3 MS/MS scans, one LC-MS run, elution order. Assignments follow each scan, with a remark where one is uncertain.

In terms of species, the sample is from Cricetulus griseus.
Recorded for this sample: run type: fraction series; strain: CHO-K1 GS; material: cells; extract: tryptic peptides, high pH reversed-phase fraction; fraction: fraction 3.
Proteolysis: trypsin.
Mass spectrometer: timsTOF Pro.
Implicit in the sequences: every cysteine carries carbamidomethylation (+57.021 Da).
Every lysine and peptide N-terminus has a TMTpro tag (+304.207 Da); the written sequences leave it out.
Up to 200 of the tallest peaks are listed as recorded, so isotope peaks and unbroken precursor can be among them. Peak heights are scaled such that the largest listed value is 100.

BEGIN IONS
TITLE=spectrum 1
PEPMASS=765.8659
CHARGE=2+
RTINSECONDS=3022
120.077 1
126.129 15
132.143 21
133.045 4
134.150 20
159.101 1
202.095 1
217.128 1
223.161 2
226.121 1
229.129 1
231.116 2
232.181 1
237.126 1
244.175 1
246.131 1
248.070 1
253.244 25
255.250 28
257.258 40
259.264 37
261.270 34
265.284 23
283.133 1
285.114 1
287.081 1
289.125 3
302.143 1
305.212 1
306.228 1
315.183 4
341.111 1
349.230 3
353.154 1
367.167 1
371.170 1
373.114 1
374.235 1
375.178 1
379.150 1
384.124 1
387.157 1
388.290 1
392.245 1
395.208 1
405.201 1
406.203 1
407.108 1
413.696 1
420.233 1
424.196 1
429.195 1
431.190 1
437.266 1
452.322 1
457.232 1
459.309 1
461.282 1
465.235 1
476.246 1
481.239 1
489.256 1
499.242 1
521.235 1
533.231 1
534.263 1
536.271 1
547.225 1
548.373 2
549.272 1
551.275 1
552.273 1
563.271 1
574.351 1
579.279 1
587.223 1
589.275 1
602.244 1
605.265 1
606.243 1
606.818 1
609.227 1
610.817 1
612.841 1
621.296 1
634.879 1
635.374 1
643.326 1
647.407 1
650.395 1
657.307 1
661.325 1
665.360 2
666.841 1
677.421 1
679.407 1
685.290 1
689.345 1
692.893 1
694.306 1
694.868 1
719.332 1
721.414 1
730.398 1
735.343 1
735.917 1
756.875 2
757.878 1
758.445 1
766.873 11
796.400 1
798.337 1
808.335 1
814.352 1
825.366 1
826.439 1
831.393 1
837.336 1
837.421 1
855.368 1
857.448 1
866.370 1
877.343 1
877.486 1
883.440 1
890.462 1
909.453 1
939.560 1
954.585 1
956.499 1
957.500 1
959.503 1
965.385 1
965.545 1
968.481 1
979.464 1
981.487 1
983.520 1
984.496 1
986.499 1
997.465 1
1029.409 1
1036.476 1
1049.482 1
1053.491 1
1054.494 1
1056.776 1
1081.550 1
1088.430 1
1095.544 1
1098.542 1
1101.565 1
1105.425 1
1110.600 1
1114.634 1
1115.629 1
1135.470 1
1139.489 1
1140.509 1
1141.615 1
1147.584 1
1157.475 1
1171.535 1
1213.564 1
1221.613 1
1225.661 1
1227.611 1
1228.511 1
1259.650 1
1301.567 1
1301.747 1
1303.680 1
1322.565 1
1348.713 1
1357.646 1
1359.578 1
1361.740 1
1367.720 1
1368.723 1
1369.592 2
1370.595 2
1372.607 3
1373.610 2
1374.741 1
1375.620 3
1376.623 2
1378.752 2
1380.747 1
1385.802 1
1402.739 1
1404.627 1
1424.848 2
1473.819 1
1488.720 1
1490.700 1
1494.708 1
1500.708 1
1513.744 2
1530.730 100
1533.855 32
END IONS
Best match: SCIMNSGASGSR, 60% or none of these, 40%
Observed mass: 1529.717 Da
Marked peaks: tag reporter 126.129, tag reporter 132.143, tag reporter 134.150, y3-NH3 302.143, intact tag 305.212, b1 392.245, y10-H2O++ 481.239, y6 534.263, b2 552.273, y7 621.296, b3 665.360, y8 735.343, p-H2O++ 756.875, b4 796.400, y9 866.370, y10 979.464, b6 997.465, b7-H2O 1036.476, y11 1139.489, p 1530.730

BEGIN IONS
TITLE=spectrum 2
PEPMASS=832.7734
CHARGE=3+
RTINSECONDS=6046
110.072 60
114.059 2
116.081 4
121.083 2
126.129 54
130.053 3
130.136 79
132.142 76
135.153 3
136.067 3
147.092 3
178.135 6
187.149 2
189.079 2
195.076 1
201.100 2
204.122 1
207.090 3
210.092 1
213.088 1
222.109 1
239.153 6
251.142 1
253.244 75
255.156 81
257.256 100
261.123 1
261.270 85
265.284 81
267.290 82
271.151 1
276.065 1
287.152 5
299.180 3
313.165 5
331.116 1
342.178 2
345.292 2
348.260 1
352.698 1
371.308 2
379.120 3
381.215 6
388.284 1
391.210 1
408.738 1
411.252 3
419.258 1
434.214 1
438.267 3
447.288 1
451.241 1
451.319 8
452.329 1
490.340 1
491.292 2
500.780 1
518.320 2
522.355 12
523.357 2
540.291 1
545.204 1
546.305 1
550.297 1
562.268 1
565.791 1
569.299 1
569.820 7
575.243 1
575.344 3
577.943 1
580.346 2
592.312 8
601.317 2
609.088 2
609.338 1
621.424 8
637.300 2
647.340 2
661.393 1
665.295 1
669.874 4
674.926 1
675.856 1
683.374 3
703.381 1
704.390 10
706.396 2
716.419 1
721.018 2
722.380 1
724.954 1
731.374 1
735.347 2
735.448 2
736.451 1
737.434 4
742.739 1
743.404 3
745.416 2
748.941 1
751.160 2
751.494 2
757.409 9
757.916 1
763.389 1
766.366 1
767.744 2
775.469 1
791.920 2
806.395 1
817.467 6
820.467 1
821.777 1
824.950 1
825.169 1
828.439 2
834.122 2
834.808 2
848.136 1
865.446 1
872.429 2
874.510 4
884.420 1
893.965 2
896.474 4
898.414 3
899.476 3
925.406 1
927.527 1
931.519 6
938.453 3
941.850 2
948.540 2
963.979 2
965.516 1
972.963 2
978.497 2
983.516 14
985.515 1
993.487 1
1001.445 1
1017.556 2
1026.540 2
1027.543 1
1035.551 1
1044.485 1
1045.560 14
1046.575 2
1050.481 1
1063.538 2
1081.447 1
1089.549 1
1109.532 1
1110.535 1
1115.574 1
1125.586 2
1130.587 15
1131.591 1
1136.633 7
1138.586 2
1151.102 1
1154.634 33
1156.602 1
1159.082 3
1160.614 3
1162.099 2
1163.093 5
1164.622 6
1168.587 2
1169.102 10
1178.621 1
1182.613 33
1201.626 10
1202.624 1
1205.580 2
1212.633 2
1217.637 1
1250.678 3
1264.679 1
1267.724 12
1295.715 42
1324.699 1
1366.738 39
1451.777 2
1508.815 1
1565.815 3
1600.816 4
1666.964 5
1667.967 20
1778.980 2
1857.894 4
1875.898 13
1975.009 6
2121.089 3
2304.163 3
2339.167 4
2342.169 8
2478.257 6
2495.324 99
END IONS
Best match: AAAGELGGNHLAFSCDVAK, 99%
Calculated mass: 2495.3088 Da
Error: -4.2 ppm
Bond coverage: 17 of 18
Protein's organism: Cricetulus griseus
Observed mass: 2495.298 Da
Marked peaks: H immonium 110.072, tag reporter 126.129, tag reporter 130.136, tag reporter 132.142, tag reporter 135.153, int(LGGN) 342.178, a1 348.260, b2 447.288, y1 451.319, a3 490.340, b3 518.320, y2 522.355, y2 M+1 523.357, y7++ 565.791, b4 575.344, y8-H2O++ 592.312, y8++ 601.317, y3 621.424, b5 704.390, b13++ 757.409, b13++ M+1 757.916, b14-H2O++ 791.920, b6 817.467, b15-NH3++ 872.429, b7 874.510, y5 896.474, b8 931.519, b16++ 938.453, y6-H2O 965.516, y6 983.516, b9 1045.560, y7 1130.587, y7 M+1 1131.591, b10-H2O 1164.622, b10 1182.613, y8 1201.626, y8 M+1 1202.624, b11 1295.715, b12 1366.738, y10 1451.777, y11 1565.815, b14 1600.816, b16-H2O 1857.894, b16 1875.898, y18 2121.089

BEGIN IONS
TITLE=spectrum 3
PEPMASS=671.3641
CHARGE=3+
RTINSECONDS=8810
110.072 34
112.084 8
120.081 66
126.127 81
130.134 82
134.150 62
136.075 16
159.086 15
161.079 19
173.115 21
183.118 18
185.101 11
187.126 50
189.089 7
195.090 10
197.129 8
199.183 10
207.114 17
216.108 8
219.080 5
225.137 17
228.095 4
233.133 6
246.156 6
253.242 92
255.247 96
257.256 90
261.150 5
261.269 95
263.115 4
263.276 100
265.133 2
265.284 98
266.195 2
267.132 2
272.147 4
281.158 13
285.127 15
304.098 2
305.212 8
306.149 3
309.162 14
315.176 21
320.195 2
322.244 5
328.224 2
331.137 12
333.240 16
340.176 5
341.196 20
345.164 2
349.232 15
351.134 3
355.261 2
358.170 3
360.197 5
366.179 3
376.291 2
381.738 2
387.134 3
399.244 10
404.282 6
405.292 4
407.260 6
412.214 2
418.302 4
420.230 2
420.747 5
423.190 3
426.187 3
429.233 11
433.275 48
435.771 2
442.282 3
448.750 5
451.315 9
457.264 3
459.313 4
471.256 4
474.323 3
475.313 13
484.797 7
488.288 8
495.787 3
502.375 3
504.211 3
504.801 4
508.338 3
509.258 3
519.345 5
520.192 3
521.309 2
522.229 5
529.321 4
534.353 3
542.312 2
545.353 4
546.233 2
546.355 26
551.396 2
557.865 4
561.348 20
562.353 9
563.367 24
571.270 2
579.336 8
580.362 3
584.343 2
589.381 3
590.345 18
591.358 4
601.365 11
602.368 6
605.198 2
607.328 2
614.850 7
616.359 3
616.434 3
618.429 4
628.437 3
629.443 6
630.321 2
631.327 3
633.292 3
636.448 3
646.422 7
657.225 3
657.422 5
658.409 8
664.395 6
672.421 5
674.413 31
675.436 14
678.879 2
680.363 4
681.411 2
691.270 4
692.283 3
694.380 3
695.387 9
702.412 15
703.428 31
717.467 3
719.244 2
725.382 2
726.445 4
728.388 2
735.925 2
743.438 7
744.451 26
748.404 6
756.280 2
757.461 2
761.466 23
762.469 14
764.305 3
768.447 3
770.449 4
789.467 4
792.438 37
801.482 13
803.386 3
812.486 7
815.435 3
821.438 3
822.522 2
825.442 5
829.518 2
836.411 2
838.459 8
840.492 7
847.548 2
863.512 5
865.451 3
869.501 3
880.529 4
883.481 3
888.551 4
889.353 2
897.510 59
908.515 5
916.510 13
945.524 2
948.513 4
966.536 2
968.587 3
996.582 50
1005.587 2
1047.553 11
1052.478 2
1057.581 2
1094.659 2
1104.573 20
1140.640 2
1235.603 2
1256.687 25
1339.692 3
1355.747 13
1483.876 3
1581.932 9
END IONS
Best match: QLQSFGMDVTLLEAR, 99%
Calculated mass: 2011.0733 Da
Error: -1.4 ppm
Bond coverage: 11 of 14
Observed mass: 2011.070 Da
Marked peaks: F immonium 120.081, tag reporter 126.127, tag reporter 130.134, tag reporter 134.150, y2 246.156, intact tag 305.212, y3-NH3 358.170, b1 433.275, y4-NH3 471.256, y4 488.288, b2-NH3 529.321, b2 546.355, y5-NH3 584.343, y5 601.365, y5 M+1 602.368, a3 646.422, b3 674.413, y6 702.412, b4-H2O 743.438, y7 801.482, b5 908.515, y8 916.510, b6-NH3 948.513, y9 1047.553, y10 1104.573